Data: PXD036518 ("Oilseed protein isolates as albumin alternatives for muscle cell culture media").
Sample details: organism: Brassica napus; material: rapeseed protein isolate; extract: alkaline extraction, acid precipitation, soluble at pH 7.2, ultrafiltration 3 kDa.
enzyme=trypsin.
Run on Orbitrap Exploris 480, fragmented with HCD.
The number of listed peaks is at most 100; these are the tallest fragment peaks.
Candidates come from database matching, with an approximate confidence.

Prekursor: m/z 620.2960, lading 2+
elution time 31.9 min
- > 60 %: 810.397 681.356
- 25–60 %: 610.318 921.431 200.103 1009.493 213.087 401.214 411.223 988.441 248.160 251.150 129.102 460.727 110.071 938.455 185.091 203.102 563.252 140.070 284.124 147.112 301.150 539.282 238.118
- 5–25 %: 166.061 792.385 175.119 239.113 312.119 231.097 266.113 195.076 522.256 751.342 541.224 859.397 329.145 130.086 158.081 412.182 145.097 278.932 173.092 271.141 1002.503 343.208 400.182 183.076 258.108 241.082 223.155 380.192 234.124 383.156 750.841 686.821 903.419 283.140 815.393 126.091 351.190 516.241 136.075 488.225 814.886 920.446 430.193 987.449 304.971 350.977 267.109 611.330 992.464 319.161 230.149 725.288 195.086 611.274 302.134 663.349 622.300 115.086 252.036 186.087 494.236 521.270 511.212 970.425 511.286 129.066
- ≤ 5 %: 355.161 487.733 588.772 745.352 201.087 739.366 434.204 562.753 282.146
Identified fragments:
129.102  y1-18
130.086  y1-17
136.075  immonium Y
145.097  internal-TA-28
147.112  y1
173.092  internal-TA
183.076  internal-EA-18
200.103  internal-AQ
201.087  internal-EA
203.102  a2
213.087  b2-18
230.149  y2-18
231.097  b2
248.160  y2
258.108  internal-QE
271.141  internal-AAQ
283.140  internal-TAQ-18
284.124  b3-18
301.150  internal-TAQ
302.134  b3
329.145  internal-AQE
400.182  internal-AQEA
411.223  y3
412.182  b4-18
430.193  b4
434.204  internal-AAQY
460.727  y8-18(2+)
521.270  y4-18
522.256  y4-17
539.282  y4
541.224  b5-18
610.318  y5
663.349  y6-18
681.356  y6
792.385  y7-18
810.397  y7
920.446  y8-18
921.431  y8-17
938.455  y8
992.464  y9-17
1009.493  y9
Likeliest peptide: ETAQEAAQYTK, 99%
Mods: none | Molecular formula: C52H82N14O21 | Precursor error: -0.4 ppm | Share of listed intensity explained: 58% | Cleavages seen: 9 of 10 | Observed mass: 1238.577 Da | Order not shown by the fragments: E1-T2
Further peaks fit a co-eluting peptide: LHENIDDPER/2 at m/z 619.29, with y1 175.119, b2 251.150, b3 380.192, y3 401.214, b4 494.236, y4 516.241